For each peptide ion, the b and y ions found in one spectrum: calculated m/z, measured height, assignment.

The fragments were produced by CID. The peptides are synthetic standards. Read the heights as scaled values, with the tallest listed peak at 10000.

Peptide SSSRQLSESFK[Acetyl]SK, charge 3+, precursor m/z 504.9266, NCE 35
147.113; 200 y1 | 175.071; 900 b2 | 234.145; 1400 y2 | 262.103; 100 b3 | 273.635; 100 b5^2+ | 276.163; 500 y4^2+ | 319.679; 1400 y5^2+ | 330.177; 2600 b6^2+ | 373.693; 3301 b7^2+ | 384.200; 600 y6^2+ |
404.250; 3301 y3 | 418.204; 1000 b4 | 427.716; 1300 y7^2+ | 438.215; 4500 b8^2+ | 481.731; 3301 b9^2+ | 484.258; 1300 y8^2+ | 546.263; 1700 b5 | 548.288; 200 y9^2+ | 551.319; 4500 y4 | 555.265; 700 b10^2+ |
626.338; 5698 y10^2+ | 638.351; 8901 y5 | 640.318; 1500 b11^2+ | 659.347; 2700 b6 | 669.854; 10000 y11^2+ | 683.833; 800 b12^2+ | 713.370; 1100 y12^2+ | 746.379; 1500 b7 | 767.393; 5400 y6 | 854.425; 3401 y7 |
875.422; 900 b8 | 962.454; 200 b9

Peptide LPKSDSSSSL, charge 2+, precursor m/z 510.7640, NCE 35
211.144; 638 b2 | 219.134; 2979 y2 | 271.153; 106 b5^2+ | 306.166; 638 y3 | 339.239; 745 b3 | 358.185; 106 b7^2+ | 393.198; 745 y4 | 401.701; 532 b8^2+ | 405.696; 106 y8^2+ | 426.271; 319 b4 |
445.217; 2446 b9^2+ | 454.222; 10000 y9^2+ | 480.230; 638 y5 | 541.298; 1170 b5 | 595.257; 106 y6 | 628.330; 958 b6 | 682.289; 638 y7 | 715.362; 2021 b7 | 802.394; 4680 b8 | 810.384; 2766 y8 |
889.426; 2874 b9 | 907.437; 3191 y9

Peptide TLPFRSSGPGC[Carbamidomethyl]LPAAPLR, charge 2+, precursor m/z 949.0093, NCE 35
312.192; 294 b3 | 385.256; 3530 y3 | 456.293; 1177 y4 | 472.253; 588 b9^2+ | 527.330; 588 y5 | 554.800; 294 y11^2+ | 580.779; 294 b11^2+ | 615.361; 2354 b5 | 624.383; 10000 y6 | 685.848; 588 b13^2+ |
702.393; 1177 b6 | 719.883; 1177 y14^2+ | 721.366; 588 b14^2+ | 737.467; 2646 y7 | 789.425; 1177 b7 | 793.417; 883 y15^2+ | 841.943; 8530 y16^2+ | 846.447; 1765 b8 | 861.953; 294 b17^2+ | 897.497; 1177 y8 |
898.485; 2354 y17^2+ | 954.519; 588 y9 | 1000.521; 588 b10 | 1051.572; 4707 y10 | 1108.593; 5884 y11 | 1160.552; 883 b11 | 1195.625; 4707 y12 | 1273.636; 4119 b12 | 1282.657; 10000 y13 | 1370.688; 588 b13 |
1441.726; 2059 b14 | 1512.763; 4707 b15 | 1722.900; 1471 b17

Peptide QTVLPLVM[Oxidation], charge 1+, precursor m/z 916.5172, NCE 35
265.122; 300 y2 | 329.182; 200 b3 | 378.206; 200 y3 | 442.266; 300 b4 | 475.258; 10000 y4 | 539.319; 2100 b5 | 588.343; 1899 y5 | 652.403; 1200 b6 | 687.411; 300 y6 | 751.471; 5601 b7

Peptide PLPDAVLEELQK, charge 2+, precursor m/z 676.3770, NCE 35
211.144; 700 b2 | 388.255; 200 y3 | 423.224; 300 b4 | 494.261; 300 b5 | 517.298; 600 y4 | 571.309; 10000 y10^2+ | 593.329; 700 b6 | 627.851; 800 y11^2+ | 646.341; 1100 y5 | 706.413; 500 b7 |
759.425; 1500 y6 | 835.456; 500 b8 | 858.493; 800 y7 | 929.530; 1100 y8 | 964.499; 500 b9 | 1044.557; 300 y9 | 1077.583; 200 b10 | 1141.610; 7300 y10 | 1205.641; 300 b11

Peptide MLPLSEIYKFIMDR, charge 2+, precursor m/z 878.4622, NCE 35
421.186; 100 y3 | 534.270; 300 y4 | 651.332; 600 y10^2+ | 671.343; 200 b6 | 681.339; 800 y5 | 707.874; 200 y11^2+ | 756.400; 10000 y12^2+ | 784.427; 100 b7 | 809.434; 600 y6 | 812.942; 400 y13^2+ |
947.491; 100 b8 | 972.497; 1200 y7 | 1085.581; 700 y8 | 1214.624; 400 y9 | 1222.654; 200 b10 | 1301.656; 700 y10 | 1335.738; 100 b11 | 1414.740; 100 y11 | 1511.793; 600 y12 | 1581.806; 200 b13

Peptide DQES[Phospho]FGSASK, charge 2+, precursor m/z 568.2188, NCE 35
225.121; 200 y5^2+ | 234.145; 1899 y2 | 244.093; 5801 b2 | 298.656; 1500 y6^2+ | 305.182; 1700 y3 | 373.135; 3601 b3 | 392.214; 1400 y4 | 446.676; 500 y8^2+ | 449.235; 5601 y5 | 510.705; 10000 y9^2+ |
540.134; 1600 b4 | 596.304; 3201 y6 | 687.202; 200 b5 | 744.224; 400 b6 | 763.302; 5098 y7 | 831.256; 900 b7 | 892.345; 6401 y8 | 902.293; 400 b8 | 989.325; 1600 b9

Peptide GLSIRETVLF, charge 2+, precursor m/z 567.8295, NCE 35
166.086; 714 y1 | 171.113; 286 b2 | 279.170; 2715 y2 | 328.690; 571 b6^2+ | 378.239; 1000 y3 | 379.214; 143 b7^2+ | 382.719; 428 y6^2+ | 428.748; 1571 b8^2+ | 439.261; 714 y7^2+ | 479.286; 1714 y4 |
482.777; 857 y8^2+ | 485.290; 10000 b9^2+ | 527.330; 1000 b5 | 539.319; 3000 y9^2+ | 608.329; 286 y5 | 656.373; 1428 b6 | 757.420; 1857 b7 | 764.430; 714 y6 | 856.489; 7856 b8 | 964.546; 714 y8 |
969.573; 4570 b9

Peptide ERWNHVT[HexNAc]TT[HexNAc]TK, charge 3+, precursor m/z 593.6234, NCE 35
248.160; 200 y2 | 286.151; 200 b2 | 362.170; 5601 b5^2+ | 411.704; 5098 b6^2+ | 472.230; 200 b3 | 528.769; 700 y6^2+ | 552.288; 1000 y3 | 563.767; 700 b7^2+ | 586.273; 700 b4 | 614.291; 500 b8^2+ |
653.335; 500 y4 | 654.320; 300 y8^2+ | 723.332; 10000 b5 | 747.360; 400 y9^2+ | 766.355; 600 b9^2+ | 816.879; 100 b10^2+ | 822.401; 600 b6 | 825.410; 200 y10^2+ | 957.462; 2600 y5 | 1056.531; 500 y6

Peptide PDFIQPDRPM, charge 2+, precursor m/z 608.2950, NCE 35
213.087; 900 b2 | 247.111; 600 y2 | 360.155; 3201 b3 | 403.212; 1500 y3 | 428.721; 300 y7^2+ | 473.239; 2100 b4 | 485.243; 400 b8^2+ | 502.255; 400 y8^2+ | 518.239; 400 y4 | 533.769; 1100 b9^2+ |
559.769; 200 y9^2+ | 601.298; 1000 b5 | 615.292; 10000 y5 | 698.351; 200 b6 | 743.350; 4299 y6 | 813.378; 600 b7 | 856.435; 1500 y7 | 969.479; 1000 b8 | 1003.503; 1100 y8 | 1118.530; 300 y9